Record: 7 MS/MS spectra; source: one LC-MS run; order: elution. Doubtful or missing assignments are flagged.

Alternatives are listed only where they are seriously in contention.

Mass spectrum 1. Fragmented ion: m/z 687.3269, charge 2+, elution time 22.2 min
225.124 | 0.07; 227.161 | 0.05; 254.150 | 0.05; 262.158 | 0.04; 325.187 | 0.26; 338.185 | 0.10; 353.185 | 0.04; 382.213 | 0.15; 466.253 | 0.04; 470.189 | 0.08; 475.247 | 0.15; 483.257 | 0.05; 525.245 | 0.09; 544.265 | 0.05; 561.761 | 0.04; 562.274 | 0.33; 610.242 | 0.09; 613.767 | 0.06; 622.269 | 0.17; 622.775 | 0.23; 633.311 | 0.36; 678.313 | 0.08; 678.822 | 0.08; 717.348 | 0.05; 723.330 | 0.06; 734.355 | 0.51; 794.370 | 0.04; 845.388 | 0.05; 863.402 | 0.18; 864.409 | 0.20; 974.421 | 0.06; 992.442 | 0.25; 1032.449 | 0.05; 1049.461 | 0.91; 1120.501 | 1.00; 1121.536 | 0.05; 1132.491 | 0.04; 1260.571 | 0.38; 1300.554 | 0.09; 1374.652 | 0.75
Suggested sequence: no peptide assigned

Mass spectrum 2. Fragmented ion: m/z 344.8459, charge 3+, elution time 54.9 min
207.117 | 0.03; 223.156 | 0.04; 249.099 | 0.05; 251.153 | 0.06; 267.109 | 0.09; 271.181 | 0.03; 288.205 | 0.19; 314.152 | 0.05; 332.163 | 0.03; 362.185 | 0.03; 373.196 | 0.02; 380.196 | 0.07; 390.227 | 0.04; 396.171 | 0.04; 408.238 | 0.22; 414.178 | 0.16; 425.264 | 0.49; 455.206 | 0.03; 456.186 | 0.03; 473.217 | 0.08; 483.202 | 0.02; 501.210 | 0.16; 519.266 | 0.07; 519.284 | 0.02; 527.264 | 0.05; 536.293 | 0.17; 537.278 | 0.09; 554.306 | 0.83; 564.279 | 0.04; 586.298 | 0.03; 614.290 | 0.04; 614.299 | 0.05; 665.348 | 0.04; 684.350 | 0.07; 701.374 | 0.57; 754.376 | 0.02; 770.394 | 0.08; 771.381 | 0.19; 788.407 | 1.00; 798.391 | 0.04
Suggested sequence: none found

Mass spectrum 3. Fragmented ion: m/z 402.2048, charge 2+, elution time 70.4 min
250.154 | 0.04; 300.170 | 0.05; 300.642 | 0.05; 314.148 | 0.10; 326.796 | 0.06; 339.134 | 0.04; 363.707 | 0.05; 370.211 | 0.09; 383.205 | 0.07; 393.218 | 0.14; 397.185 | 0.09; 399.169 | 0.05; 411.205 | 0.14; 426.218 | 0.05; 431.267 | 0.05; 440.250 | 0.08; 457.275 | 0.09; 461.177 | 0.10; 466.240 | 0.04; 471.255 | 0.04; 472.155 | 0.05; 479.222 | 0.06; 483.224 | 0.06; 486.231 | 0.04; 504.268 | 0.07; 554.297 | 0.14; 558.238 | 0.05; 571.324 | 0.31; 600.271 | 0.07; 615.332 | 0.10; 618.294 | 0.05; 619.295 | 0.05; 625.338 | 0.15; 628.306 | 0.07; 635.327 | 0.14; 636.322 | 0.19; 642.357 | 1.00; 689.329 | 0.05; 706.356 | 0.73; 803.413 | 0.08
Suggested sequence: no reliable match

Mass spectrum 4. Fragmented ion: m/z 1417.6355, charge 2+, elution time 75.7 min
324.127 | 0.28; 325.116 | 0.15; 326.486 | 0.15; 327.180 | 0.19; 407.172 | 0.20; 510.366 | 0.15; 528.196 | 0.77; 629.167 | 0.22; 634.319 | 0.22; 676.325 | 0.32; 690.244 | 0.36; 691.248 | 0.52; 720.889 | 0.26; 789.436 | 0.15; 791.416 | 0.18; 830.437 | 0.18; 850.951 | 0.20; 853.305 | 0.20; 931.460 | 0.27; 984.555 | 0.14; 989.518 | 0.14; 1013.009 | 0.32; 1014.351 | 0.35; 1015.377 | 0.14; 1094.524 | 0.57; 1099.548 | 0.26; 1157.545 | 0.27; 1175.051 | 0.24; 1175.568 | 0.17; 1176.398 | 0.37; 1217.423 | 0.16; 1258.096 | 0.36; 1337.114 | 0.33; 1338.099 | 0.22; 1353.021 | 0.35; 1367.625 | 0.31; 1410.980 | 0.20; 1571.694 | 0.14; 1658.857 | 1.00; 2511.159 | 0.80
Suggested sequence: not identified

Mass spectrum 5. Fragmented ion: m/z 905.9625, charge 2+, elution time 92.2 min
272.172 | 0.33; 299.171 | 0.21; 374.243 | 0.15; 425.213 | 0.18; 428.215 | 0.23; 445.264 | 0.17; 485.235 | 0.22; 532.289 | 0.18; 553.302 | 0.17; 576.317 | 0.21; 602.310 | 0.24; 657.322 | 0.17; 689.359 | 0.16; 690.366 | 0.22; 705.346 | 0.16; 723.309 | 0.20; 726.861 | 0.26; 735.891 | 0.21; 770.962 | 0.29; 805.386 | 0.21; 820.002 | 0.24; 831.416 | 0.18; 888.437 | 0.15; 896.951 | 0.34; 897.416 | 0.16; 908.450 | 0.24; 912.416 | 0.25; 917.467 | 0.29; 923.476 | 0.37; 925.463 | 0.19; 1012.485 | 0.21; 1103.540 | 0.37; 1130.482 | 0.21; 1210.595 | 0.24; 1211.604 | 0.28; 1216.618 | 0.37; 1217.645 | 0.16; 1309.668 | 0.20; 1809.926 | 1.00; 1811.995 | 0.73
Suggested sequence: no confident match

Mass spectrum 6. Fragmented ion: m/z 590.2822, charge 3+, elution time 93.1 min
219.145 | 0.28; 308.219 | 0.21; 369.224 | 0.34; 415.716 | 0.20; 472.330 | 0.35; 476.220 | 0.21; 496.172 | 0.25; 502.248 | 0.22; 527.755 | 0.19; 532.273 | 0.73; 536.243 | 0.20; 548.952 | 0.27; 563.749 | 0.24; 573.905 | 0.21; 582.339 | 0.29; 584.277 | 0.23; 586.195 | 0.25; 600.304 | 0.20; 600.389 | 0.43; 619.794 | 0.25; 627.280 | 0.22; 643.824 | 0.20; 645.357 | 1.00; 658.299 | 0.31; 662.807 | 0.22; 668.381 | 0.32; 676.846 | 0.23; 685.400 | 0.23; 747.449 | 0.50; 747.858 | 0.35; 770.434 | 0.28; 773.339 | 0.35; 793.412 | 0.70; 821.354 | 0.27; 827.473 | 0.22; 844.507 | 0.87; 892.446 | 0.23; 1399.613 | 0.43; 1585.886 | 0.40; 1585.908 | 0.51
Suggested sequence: not identified

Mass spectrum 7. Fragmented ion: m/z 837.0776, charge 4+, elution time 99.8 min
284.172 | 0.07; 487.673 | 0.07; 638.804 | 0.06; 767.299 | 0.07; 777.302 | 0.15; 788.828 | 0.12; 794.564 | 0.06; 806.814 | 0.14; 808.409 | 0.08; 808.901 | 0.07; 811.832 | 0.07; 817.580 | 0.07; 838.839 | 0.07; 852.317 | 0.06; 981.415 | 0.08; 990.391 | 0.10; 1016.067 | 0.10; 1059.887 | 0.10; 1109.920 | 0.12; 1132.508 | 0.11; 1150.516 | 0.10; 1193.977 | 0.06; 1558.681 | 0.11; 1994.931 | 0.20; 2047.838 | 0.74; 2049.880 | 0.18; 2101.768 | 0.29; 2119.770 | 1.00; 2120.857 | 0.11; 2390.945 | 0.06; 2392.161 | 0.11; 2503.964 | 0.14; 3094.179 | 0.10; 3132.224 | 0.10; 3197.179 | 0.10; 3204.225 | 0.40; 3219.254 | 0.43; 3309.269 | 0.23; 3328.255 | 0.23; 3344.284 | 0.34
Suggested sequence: unassigned

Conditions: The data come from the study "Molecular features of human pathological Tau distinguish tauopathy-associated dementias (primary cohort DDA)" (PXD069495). The sample under study is from Homo sapiens. Recorded for this sample: material: cerebral cortex; clinical group: chronic traumatic encephalopathy; extract: sarkosyl-insoluble fraction. Protease used: trypsin. Measurements were performed with timsTOF Pro as the instrument.